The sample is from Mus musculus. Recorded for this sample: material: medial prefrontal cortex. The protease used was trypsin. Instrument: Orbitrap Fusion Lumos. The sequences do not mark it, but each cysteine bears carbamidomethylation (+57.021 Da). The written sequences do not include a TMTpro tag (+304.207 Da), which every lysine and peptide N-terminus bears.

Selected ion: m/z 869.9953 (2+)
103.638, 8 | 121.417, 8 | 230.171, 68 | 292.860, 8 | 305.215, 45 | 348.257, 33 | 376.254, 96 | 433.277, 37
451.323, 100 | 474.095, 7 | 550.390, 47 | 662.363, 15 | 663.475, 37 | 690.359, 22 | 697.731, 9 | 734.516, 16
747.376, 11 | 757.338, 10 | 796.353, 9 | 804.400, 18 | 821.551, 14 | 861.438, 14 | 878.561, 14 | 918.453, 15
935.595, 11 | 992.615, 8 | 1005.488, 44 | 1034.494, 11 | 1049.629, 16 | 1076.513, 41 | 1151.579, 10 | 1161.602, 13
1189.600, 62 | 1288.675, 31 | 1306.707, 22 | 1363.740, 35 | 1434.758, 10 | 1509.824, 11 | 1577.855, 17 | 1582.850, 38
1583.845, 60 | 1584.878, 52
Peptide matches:
- AGPCGGGGSALVK - 0.99
PTMs: only the fixed ones | Molecular formula: C62[13C]14H129N17[15N]4O22S | Calculated mass: 1737.9693 Da | Error: +3.9 ppm | Bond coverage: 11 of 12 | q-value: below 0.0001 | Source protein: Calcium/calmodulin-dependent protein kinase kinase 2 (Camkk2, Q8C078) | Residues: 545-557 | Taxon: Mus musculus | Neutral mass: 1737.976 Da | Order not shown by the fragments: P3-C4
Peak labels:
103.638, 8 <?> | 121.417, 8 <?> | 230.171, 68 <?> | 292.860, 8 <?> | 305.215, 45 <tag ion> | 348.257, 33 <a1> | 376.254, 96 <b1> | 433.277, 37 <b2>
451.323, 100 <y1> | 474.095, 7 <?> | 550.390, 47 <y2> | 662.363, 15 <a4> | 663.475, 37 <y3> | 690.359, 22 <b4> | 697.731, 9 <?> | 734.516, 16 <y4>
747.376, 11 <b5> | 757.338, 10 <?> | 796.353, 9 <?> | 804.400, 18 <b6> | 821.551, 14 <y5> | 861.438, 14 <b7> | 878.561, 14 <y6> | 918.453, 15 <b8>
935.595, 11 <y7> | 992.615, 8 <y8> | 1005.488, 44 <b9> | 1034.494, 11 <?> | 1049.629, 16 <y9> | 1076.513, 41 <b10> | 1151.579, 10 <?> | 1161.602, 13 <a11>
1189.600, 62 <b11> | 1288.675, 31 <b12> | 1306.707, 22 <y11> | 1363.740, 35 <y12> | 1434.758, 10 <?> | 1509.824, 11 <?> | 1577.855, 17 <?> | 1582.850, 38 <?>
1583.845, 60 <?> | 1584.878, 52 <?>